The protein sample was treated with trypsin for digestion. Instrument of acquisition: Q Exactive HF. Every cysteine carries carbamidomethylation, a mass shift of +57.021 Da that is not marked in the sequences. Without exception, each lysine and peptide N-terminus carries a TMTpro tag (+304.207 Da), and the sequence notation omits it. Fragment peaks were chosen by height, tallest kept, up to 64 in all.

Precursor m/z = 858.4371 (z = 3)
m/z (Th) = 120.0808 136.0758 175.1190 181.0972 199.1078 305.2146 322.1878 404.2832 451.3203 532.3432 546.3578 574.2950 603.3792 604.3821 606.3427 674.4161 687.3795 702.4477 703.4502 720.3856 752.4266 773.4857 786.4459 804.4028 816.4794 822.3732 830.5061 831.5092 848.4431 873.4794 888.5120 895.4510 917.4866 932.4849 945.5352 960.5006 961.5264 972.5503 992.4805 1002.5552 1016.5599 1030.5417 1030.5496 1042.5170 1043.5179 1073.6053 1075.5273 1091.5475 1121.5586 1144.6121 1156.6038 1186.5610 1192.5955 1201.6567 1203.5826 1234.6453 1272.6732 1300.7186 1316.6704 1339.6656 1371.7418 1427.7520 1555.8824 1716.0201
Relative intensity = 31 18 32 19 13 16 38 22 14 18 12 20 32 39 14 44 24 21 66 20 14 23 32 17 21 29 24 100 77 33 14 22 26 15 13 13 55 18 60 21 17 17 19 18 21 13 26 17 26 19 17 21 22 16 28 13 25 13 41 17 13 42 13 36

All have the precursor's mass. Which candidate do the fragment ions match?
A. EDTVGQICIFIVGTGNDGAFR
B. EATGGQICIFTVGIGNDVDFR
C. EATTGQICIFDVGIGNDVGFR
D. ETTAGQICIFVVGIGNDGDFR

The answer is B. Matched b and y ion counts: 2 for A, 13 for B, 3 for C and 2 for D.

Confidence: 99%
Annotation: imm(F) = 120.0808, y(1) = 175.1190, tag ion = 305.2146, y(2) = 322.1878, b(3) = 606.3427, b(5) = 720.3856, y(7) = 822.3732, b(6) = 848.4431, b(7) = 961.5264, y(9) = 992.4805, y(10) = 1091.5475, b(8) = 1121.5586, y(11) = 1192.5955, b(9) = 1234.6453, y(12) = 1339.6656